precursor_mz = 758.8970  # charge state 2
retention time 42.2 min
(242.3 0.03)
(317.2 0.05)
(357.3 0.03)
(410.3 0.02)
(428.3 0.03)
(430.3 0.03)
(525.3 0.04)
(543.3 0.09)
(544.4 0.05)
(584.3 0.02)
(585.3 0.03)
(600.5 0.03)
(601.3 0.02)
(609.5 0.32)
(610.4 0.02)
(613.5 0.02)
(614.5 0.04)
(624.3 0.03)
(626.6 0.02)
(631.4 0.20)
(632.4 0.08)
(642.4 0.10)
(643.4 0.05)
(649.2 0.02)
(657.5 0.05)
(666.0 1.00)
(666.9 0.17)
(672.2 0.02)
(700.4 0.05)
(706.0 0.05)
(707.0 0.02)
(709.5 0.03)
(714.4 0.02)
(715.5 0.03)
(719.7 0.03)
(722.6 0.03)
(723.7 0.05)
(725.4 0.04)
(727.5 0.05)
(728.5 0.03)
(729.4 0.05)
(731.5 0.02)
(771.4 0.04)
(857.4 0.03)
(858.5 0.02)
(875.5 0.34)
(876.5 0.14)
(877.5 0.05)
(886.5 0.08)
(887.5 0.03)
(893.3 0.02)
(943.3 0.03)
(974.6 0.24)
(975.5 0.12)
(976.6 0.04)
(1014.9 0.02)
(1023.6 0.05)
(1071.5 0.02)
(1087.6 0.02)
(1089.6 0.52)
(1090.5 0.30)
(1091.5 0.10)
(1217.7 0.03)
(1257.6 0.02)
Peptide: ADLKDVEDSNLGLK
Match confidence: 0.99
Not ruled out: -
Chemical formula: C64H109N17O25
Precursor mass error: +0.9 ppm
Bonds covered: 10 of 13
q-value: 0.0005
Interpreted peaks:
242.3 y(2)-H2O
317.2 y(3)
410.3 b(4)-H2O
428.3 b(4)
430.3 y(4)
525.3 b(5)-H2O
543.3 b(5)
609.5 y(11)++
624.3 b(6)-H2O
631.4 y(6)
632.4 y(6) M+1
642.4 b(6)
643.4 b(6) M+1
666.0 y(12)++
729.4 y(7)-NH3
771.4 b(7)
857.4 y(8)-H2O
875.5 y(8)
876.5 y(8) M+1
886.5 b(8)
887.5 b(8) M+1
974.6 y(9)
975.5 y(9) M+1
1071.5 y(10)-H2O
1087.6 b(10)
1089.6 y(10)
1090.5 y(10) M+1
1217.7 y(11)
1257.6 b(12)

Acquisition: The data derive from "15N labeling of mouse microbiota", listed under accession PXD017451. The sample: organism: Mus musculus gut microbiota; material: stool; treatment: 15N-labelled diet; mixture: labelled sample plus unlabelled day 0 reference. The protein sample was treated with trypsin for digestion. Instrument: LTQ Orbitrap Elite; fragmentation: CID. Fragment m/z values are accurate only to about 0.5.